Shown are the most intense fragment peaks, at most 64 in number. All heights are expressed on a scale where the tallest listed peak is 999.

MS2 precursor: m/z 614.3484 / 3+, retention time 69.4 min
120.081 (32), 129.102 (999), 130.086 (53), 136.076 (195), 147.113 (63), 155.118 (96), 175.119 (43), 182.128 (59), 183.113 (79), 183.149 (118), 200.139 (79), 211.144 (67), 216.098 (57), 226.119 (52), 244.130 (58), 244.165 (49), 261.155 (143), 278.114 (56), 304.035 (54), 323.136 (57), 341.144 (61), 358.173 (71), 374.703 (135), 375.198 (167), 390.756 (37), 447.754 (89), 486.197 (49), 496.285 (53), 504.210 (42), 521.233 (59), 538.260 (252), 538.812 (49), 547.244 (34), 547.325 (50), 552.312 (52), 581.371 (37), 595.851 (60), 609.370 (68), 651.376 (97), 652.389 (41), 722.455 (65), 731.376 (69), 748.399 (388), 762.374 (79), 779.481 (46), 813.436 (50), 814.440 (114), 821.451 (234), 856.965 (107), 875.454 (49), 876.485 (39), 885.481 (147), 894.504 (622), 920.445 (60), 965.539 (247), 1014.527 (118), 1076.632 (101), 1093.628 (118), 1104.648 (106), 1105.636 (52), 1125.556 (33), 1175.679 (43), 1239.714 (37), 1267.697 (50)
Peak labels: 147.113 = y_1 +K, 261.155 = y_2 +N, 375.198 = y_3 +N, 538.260 = y_4 +Y, 748.399 = y_6 +PI, 374.703 = y_6²⁺, 920.445 = y_8 +GD, 821.451 = y_14²⁺, 856.965 = y_15²⁺ +A, 200.139 = b_2 +KA, 1093.628 = b_10, 547.325 = b_10²⁺, 595.851 = b_11²⁺ +P, 652.389 = b_12²⁺ +I, 129.102 = y_1-H2O, 130.086 = y_1-NH3, 244.130 = y_2-NH3, 358.173 = y_3-NH3, 521.233 = y_4-NH3, 731.376 = y_6-NH3, 182.128 = b_2-H2O, 183.113 = b_2-NH3, 538.812 = b_10-NH3²⁺, 496.285 = internal-PIRE, 609.370 = internal-PIREI, 722.455 = internal-PIREIL, 136.076 = immonium Y
Best match: KAPIREILGDPIYNNK (prob. 99%)
PTMs: none
Calculated mass: 1840.0207 Da
Error: +1.5 ppm
Share of listed intensity explained: 55%
Taxon: Helicobacter cinaedi
Precursor neutral mass: 1840.023 Da

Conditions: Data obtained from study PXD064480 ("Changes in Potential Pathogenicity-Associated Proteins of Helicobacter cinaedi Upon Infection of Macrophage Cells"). The specimen is from Helicobacter cinaedi CCUG 18818 = ATCC BAA-847. Recorded for this sample: strain: ATCC BAA-847. Protease for the digest: trypsin. Recorded on Q Exactive HF.